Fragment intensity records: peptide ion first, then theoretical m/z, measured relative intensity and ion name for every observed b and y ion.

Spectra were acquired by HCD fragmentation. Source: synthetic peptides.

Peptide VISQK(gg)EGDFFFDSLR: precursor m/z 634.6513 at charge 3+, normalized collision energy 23
175.119 / 1% <y1>
213.160 / 24% <b2>
300.192 / 2% <b3>
319.169 / 3% <y5^2>
375.235 / 4% <y3>
392.703 / 5% <y6^2>
428.250 / 1% <b4>
466.237 / 3% <y7^2>
486.243 / 3% <b8^2>
490.262 / 13% <y4>
559.777 / 6% <b9^2>
616.783 / 1% <y10^2>
633.312 / 6% <b10^2>
637.330 / 33% <y5>
670.388 / 2% <b5>
706.846 / 1% <b11^2>
737.852 / 12% <y11^2>
784.399 / 15% <y6>
799.431 / 1% <b6>
801.881 / 4% <y12^2>
845.397 / 100% <y13^2>
901.939 / 8% <y14^2>
931.467 / 4% <y7>
971.479 / 4% <b8>
1046.494 / 1% <y8>
1103.516 / 4% <y9>
1118.548 / 4% <b9>
1232.558 / 2% <y10>
1265.616 / 1% <b10>

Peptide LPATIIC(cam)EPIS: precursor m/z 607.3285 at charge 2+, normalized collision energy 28
106.050 / 8% <y1>
211.144 / 12% <b2>
219.134 / 3% <y2>
282.181 / 2% <b3>
316.187 / 21% <y3>
383.229 / 5% <b4>
445.229 / 2% <y4>
496.313 / 15% <b5>
609.397 / 20% <b6>
769.428 / 9% <b7>
898.470 / 100% <b8>
995.523 / 4% <b9>
1108.607 / 3% <b10>

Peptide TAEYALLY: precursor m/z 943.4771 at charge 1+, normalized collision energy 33
173.092 / 59% <b2>
182.081 / 4% <y1>
295.165 / 15% <y2>
302.135 / 100% <b3>
465.198 / 35% <b4>
536.235 / 89% <b5>
649.319 / 46% <b6>
762.403 / 5% <b7>

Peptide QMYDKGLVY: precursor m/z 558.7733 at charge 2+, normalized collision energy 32
182.081 / 100% <y1>
260.106 / 8% <b2>
281.150 / 29% <y2>
423.170 / 3% <b3>
468.236 / 2% <b8^2>
538.197 / 3% <b4>
579.350 / 7% <y5>
694.377 / 10% <y6>
723.313 / 3% <b6>
836.397 / 9% <b7>
857.440 / 20% <y7>
935.466 / 2% <b8>
988.481 / 3% <y8>

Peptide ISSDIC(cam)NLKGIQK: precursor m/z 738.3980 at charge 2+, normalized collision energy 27
147.113 / 24% <y1>
201.123 / 21% <b2>
275.171 / 27% <y2>
388.255 / 4% <y3>
403.182 / 49% <b4>
445.277 / 40% <y4>
480.768 / 3% <y8^2>
516.266 / 17% <b5>
537.310 / 31% <y9^2>
573.372 / 19% <y5>
594.824 / 17% <y10^2>
638.340 / 82% <y11^2>
681.856 / 100% <y12^2>
686.456 / 9% <y6>
790.340 / 10% <b7>
800.499 / 21% <y7>
903.424 / 12% <b8>
960.530 / 79% <y8>
1031.519 / 4% <b9>
1073.614 / 23% <y9>
1088.541 / 9% <b10>
1188.641 / 13% <y10>
1201.625 / 30% <b11>
1275.673 / 19% <y11>
1329.683 / 11% <b12>
1362.705 / 5% <y12>

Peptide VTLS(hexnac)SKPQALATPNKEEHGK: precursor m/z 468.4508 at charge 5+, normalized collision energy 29
147.113 / 12% <y1>
201.123 / 68% <b2>
204.134 / 21% <y2>
341.193 / 7% <y3>
421.212 / 4% <y7^2>
469.738 / 55% <y8^2>
470.236 / 33% <y4>
507.267 / 6% <y14^3>
520.262 / 16% <y9^2>
549.965 / 7% <y15^3>
578.976 / 12% <y16^3>
647.841 / 6% <y12^2>
760.397 / 100% <y14^2>
824.444 / 14% <y15^2>
867.960 / 14% <y16^2>
938.469 / 50% <y8>
1110.554 / 12% <y10>

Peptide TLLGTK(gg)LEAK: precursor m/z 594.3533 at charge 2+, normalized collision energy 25
147.113 / 4% <y1>
215.139 / 66% <b2>
218.150 / 11% <y2>
328.223 / 15% <b3>
347.193 / 5% <y3>
385.245 / 3% <b4>
460.277 / 6% <y4>
487.287 / 87% <y8^2>
543.830 / 8% <y9^2>
702.414 / 8% <y5>
728.430 / 3% <b6>
803.462 / 13% <y6>
841.514 / 3% <b7>
860.484 / 85% <y7>
970.557 / 7% <b8>
973.568 / 100% <y8>
1041.594 / 4% <b9>

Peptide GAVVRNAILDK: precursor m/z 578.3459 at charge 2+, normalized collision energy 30
129.066 / 4% <b2>
147.113 / 55% <y1>
228.134 / 13% <b3>
262.140 / 100% <y2>
334.696 / 13% <b7^2>
375.224 / 49% <y3>
391.238 / 8% <b8^2>
488.308 / 5% <y4>
514.317 / 15% <y9^2>
549.835 / 22% <y10^2>
668.384 / 25% <b7>
673.388 / 8% <y6>
781.468 / 89% <b8>
829.489 / 5% <y7>
894.552 / 82% <b9>
928.557 / 12% <y8>
1009.579 / 84% <b10>

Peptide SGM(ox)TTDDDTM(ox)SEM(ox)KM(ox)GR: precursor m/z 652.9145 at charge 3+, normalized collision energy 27
145.061 / 4% <b2>
232.140 / 1% <y2>
292.096 / 18% <b3>
327.657 / 1% <y5^2>
379.176 / 1% <y3>
393.144 / 9% <b4>
435.694 / 2% <y7^2>
494.192 / 2% <b5>
509.212 / 2% <y8^2>
559.736 / 9% <y9^2>
609.218 / 2% <b6>
617.249 / 8% <y10^2>
654.306 / 2% <y5>
674.763 / 14% <y11^2>
732.276 / 43% <y12^2>
782.800 / 65% <y13^2>
833.324 / 100% <y14^2>
870.381 / 2% <y7>
906.841 / 5% <y15^2>
935.352 / 1% <y16^2>

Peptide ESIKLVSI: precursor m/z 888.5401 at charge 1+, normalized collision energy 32
217.082 / 13% <b2>
219.134 / 2% <y2>
330.166 / 16% <b3>
458.261 / 34% <b4>
559.381 / 22% <y5>
571.345 / 100% <b5>
670.413 / 63% <b6>
672.465 / 3% <y6>
757.445 / 14% <b7>